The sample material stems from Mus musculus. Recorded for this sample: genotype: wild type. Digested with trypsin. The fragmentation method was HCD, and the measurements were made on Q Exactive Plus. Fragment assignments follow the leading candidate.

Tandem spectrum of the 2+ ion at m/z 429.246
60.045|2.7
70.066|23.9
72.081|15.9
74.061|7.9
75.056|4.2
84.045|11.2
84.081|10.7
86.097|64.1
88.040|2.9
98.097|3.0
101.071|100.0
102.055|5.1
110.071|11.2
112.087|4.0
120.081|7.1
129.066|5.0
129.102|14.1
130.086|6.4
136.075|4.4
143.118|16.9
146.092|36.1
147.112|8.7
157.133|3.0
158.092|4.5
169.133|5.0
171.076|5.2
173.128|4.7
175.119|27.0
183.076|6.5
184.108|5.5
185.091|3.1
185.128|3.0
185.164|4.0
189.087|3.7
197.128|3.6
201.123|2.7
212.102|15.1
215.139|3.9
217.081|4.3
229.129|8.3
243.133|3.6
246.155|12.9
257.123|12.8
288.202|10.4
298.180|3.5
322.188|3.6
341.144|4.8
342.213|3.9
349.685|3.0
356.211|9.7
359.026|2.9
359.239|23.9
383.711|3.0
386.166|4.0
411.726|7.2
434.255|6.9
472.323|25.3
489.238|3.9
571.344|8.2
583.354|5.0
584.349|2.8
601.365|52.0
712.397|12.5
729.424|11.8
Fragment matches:
175.119: y1
246.155: y2
359.239: y3
472.323: y4
601.365: y5
729.424: y6
129.066: b1
257.123: b2
386.166: b3
158.092: y1-17
342.213: y3-17
583.354: y5-18
712.397: y6-17
356.211: y6-18(2+)
101.071: a1
229.129: a2
157.133: int. LA-28
185.128: int. LA
215.139: int. EI-28
243.133: int. EI
84.045: imm. E-18
86.097: imm. L/I
102.055: imm. E
112.087: imm. R-17
Proposed peptide: (+57.02)-AQEILAR [90%]
Theoretical neutral mass: 856.4767 Da
Matched intensity: 58%
Bond coverage: 6 of 6
Protein match: Sodium/potassium-transporting ATPase subunit alpha-3 (Atp1a3, Q6PIC6)
Residues: 58-64
Species: Mus musculus
Measured neutral mass: 856.477 Da
Order taken from the database: none